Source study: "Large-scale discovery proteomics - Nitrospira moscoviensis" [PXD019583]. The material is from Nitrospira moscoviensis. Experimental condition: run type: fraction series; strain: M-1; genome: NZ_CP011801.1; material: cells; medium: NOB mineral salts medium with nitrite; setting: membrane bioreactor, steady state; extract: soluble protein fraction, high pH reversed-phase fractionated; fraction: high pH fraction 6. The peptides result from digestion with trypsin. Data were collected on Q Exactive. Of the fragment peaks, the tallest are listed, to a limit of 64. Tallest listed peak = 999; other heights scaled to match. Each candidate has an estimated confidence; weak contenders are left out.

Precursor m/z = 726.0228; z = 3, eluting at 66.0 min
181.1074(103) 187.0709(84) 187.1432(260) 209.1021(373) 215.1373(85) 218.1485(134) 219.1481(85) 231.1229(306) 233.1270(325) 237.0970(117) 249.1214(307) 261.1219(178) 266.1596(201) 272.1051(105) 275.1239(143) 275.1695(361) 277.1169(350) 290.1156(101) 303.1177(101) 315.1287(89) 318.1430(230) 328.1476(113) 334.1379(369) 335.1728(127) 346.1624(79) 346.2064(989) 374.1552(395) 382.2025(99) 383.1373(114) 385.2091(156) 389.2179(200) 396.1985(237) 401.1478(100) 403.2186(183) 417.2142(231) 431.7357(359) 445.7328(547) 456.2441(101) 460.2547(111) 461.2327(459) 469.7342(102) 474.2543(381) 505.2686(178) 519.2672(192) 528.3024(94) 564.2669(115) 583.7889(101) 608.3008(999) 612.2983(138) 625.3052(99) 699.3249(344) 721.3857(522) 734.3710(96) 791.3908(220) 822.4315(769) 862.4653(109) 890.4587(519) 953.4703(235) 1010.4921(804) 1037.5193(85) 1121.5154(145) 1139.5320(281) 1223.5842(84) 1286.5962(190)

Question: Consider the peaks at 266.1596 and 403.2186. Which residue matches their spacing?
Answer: gap=137.0590; residue=histidine (H); residue mass=137.0589

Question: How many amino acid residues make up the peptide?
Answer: Residues: 20.

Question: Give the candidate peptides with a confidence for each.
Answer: KHHAPYGVFEGMTIFDAGAK, probability 99%

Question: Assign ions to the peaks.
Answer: 181.1074 internal-HA-CO | 187.0709 internal-EG | 187.1432 internal-TI-CO | 209.1021 internal-HA | 215.1373 internal-TI | 218.1485 y_2 | 231.1229 y_5++ | 233.1270 internal-PY-CO | 249.1214 internal-FE-CO | 261.1219 internal-PY | 266.1596 b_2 | 272.1051 internal-GMT-H2O | 275.1239 internal-HH | 275.1695 y_3 | 277.1169 internal-FE | 290.1156 internal-GMT | 315.1287 internal-DAGA | 318.1430 internal-PYG | 334.1379 internal-FEG | 346.1624 internal-HHA | 346.2064 y_4 | 385.2091 b_3-H2O | 396.1985 b_7++ | 403.2186 b_3 | 417.2142 internal-PYGV | 445.7328 b_8++ | 456.2441 b_4-H2O | 461.2327 y_5 | 474.2543 b_4 | 519.2672 b_9++ | 583.7889 b_10++ | 608.3008 y_6 | 612.2983 b_11++ | 721.3857 y_7 | 734.3710 b_6 | 791.3908 b_7 | 822.4315 y_8 | 862.4653 a_8 | 890.4587 b_8 | 953.4703 y_9 | 1010.4921 y_10 | 1037.5193 b_9 | 1121.5154 y_11-H2O | 1139.5320 y_11 | 1223.5842 b_11 | 1286.5962 y_12

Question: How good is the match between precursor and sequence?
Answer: We calculate m/z 726.0263, so the error is -4.9 ppm.

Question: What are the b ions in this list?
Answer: b2, b3, b4, b6, b7, b8, b9, b10 and b11.

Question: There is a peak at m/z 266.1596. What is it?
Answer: m/z 266.1596 is b_2: the first 2 residues (KH), charge 1+.